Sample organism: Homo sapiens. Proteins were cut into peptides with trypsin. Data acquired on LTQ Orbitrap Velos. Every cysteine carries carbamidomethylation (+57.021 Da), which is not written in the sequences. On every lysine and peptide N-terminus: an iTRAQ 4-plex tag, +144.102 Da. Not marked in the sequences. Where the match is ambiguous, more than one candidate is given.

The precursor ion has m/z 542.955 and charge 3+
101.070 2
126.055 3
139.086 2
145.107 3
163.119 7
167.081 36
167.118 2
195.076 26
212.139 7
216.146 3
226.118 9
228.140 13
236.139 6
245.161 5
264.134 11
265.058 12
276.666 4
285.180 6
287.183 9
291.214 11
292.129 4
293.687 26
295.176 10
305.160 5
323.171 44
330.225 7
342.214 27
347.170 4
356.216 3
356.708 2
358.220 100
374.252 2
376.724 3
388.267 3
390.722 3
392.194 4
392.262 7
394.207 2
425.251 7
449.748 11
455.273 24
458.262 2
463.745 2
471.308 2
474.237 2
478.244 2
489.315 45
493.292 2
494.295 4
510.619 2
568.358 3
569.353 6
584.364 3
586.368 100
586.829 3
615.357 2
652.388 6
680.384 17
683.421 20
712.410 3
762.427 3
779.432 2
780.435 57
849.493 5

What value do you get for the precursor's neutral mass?
Take the m/z, subtract 1.00728, multiply what remains by 3, and you get 1625.843 Da.

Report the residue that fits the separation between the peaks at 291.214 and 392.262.
The spacing of 101.048 matches threonine (T), whose residue mass is 101.048.

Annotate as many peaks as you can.
291.214: y1
392.262: y2
489.315: y3
245.161: y3++
586.368: y4
293.687: y4++
683.421: y5
342.214: y5++
474.237: y7++
216.146: b1
287.183: b2
358.220: b3
455.273: b4
680.384: b6
374.252: y2-H2O
471.308: y3-H2O
568.358: y4-H2O
376.724: y6-H3PO4++
849.493: y7-H3PO4
425.251: y7-H3PO4++
330.225: a3
652.388: a6
226.118: int PQ
265.058: int PS[Phospho]
323.171: int PPQ
394.207: int APPQ
101.070: imm(Q)
145.107: whole tag

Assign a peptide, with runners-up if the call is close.
#1 AAAPPQPS[Phospho]PPPTK, high

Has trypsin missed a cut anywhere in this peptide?
Zero.